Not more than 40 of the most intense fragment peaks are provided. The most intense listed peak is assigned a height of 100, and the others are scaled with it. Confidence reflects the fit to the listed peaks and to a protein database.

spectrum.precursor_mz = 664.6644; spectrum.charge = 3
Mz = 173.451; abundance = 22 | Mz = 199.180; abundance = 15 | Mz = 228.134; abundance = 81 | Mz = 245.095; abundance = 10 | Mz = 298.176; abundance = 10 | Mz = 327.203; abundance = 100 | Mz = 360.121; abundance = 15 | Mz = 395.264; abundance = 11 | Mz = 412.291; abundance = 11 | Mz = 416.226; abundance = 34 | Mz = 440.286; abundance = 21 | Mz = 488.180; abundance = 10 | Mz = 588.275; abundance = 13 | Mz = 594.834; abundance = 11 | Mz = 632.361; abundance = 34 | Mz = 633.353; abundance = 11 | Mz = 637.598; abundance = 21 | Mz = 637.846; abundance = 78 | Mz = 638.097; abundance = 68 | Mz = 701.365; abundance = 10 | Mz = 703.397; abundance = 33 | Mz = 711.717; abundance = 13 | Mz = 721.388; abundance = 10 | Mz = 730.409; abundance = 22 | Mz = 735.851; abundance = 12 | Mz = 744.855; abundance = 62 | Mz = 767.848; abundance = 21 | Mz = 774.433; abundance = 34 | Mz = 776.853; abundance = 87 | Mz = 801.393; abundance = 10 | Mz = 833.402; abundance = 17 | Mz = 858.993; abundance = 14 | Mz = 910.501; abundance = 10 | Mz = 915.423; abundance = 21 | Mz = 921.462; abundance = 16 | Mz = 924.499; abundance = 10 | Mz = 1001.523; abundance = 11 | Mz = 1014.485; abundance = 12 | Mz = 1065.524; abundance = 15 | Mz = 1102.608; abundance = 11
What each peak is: 632.361 [y6], 703.397 [y7], 774.433 [y8], 921.462 [y9], 1065.524 [y11], 776.853 [y15(2+)], 833.402 [y16(2+)], 228.134 [b2], 327.203 [b3], 440.286 [b4], 1001.523 [y11-CH4SO], 744.855 [y15-CH4SO(2+)], 767.848 [y15-H2O(2+)], 801.393 [y16-CH4SO(2+)], 412.291 [a4], 245.095 [int PM[+15.9949]], 360.121 [int PM[+15.9949]D], 488.180 [int PM[+15.9949]DQ]
Candidate: LNVLPM[+15.9949]DQGSM[+15.9949]AATIEAAK
Certainty: 90%
Theoretical neutral mass: 1990.9704 Da
Error: +0.5 ppm
Explained intensity: 57%
Backbone bonds with an ion: 8 of 18
Stretches of unproven order: L1-N2, P5-Q8, G9-S10, T14-K19

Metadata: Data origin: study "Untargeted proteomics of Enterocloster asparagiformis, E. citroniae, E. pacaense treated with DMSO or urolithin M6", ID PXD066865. Conditions of this sample: material: cell lysate; treatment: vehicle (DMSO); time: 4 h. Digestion: trypsin. MS instrument: Orbitrap Fusion.